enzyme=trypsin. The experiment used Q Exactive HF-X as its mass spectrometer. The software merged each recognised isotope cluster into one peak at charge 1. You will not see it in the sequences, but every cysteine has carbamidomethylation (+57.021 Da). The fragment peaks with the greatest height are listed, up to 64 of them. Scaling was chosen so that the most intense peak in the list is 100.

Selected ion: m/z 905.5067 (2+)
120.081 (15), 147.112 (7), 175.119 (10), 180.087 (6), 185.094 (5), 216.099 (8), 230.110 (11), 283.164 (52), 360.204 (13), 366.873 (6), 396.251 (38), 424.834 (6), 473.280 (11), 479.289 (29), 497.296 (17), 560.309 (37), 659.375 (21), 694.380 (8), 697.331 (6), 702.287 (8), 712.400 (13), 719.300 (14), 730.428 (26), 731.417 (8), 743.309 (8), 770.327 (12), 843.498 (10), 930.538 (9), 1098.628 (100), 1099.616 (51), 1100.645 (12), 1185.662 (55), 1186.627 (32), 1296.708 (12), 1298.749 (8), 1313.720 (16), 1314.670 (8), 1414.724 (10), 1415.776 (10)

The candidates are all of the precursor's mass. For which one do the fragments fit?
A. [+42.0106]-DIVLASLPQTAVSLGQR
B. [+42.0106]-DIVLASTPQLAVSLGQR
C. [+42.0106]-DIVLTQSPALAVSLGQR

Answer: C
Matched ions (b and y): 6 for A, 7 for B and 9 for C.

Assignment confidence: 99%
Peak annotations:
175.119: y1
360.204: y3
473.280: y4
497.296: y10-H2O(2+)
560.309: y5
659.375: y6
694.380: b6-H2O
712.400: b6
730.428: y7
843.498: y8
1098.628: y11